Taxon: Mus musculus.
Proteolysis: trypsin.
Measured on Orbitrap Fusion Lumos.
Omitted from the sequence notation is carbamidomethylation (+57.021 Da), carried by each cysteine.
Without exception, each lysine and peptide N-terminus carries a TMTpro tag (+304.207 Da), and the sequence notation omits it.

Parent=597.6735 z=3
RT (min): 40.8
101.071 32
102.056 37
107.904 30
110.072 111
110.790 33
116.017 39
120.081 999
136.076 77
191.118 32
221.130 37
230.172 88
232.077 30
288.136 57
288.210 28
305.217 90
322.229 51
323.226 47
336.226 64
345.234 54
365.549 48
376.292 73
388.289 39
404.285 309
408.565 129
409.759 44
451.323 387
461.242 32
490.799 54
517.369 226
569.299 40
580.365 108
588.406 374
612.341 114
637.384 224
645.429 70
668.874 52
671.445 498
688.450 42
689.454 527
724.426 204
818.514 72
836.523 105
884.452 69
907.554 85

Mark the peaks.
102.056 → imm E
120.081 → imm F
232.077 → AC internal
305.217 → tag ion
376.292 → a_1
404.285 → b_1
451.323 → y_1
517.369 → b_2
580.365 → y_2
588.406 → b_3
637.384 → y_3
671.445 → b_4-H2O
689.454 → b_4
724.426 → y_4
818.514 → b_5-H2O
836.523 → b_5
884.452 → y_5
907.554 → b_6

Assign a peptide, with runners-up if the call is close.
VIATFACSGEK
Confidence: 99%

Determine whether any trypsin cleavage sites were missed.
It has none.

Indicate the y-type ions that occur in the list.
y1, y2, y3, y4 and y5.

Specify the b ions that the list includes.
b1, b2, b3, b4, b5 and b6.

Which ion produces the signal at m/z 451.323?
The signal at m/z 451.323 corresponds to y_1, namely the last residue (K), charge 1+.